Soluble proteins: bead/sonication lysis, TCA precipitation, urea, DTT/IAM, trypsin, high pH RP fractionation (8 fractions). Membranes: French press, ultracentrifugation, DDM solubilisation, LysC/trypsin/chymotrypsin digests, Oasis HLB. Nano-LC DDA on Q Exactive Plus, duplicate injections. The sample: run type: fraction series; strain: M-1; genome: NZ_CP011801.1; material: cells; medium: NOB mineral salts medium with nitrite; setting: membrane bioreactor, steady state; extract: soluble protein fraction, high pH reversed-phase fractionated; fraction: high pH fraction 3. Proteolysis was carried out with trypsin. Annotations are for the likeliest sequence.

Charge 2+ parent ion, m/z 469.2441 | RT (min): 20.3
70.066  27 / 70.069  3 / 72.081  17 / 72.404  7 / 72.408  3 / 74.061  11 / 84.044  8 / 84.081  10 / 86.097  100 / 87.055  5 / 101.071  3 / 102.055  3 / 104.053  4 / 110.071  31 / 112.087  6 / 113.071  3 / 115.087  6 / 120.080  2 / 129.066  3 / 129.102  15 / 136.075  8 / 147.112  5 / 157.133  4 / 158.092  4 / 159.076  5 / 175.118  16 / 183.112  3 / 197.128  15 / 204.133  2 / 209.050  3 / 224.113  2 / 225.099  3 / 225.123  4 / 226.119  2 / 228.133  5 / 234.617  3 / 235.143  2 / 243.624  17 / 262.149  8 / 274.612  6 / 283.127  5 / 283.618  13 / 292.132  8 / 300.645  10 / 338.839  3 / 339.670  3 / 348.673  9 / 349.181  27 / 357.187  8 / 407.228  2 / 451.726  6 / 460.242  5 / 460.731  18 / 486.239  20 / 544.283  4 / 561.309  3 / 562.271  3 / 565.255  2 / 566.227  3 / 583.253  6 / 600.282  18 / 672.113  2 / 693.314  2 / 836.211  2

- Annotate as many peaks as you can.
  86.10 → imm(L/I)
110.07 → imm(H)
349.18 → y3
486.24 → y4
460.73 → parent-NH3++
600.28 → y5
243.62 → y4++
175.12 → y1
197.13 → a2
300.65 → y5++
348.67 → y6-NH3++
262.15 → y2
84.04 → a1
357.19 → y6++
292.13 → y5-NH3++
583.25 → y5-NH3
112.09 → imm(R-NH3)
228.13 → internal-LN
460.24 → parent-H2O++
87.06 → imm(N)
225.12 → b2
158.09 → y1-NH3
101.07 → imm(Q)
234.62 → y4-H2O++
225.10 → internal-HS

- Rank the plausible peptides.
  [Gln->pyro-Glu]-QLLNHSSR [confident]

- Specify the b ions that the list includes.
  b2.

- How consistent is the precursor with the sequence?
  Calculated m/z: 469.2461; error: -4.3 ppm.

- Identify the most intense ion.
  Peak m/z 86.097 -> imm(L/I): the immonium ion of leucine or isoleucine.

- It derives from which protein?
  Putative Response regulator with HD domain (NITMOv2_1447, A0A0K2GAG8), residues 196 to 203.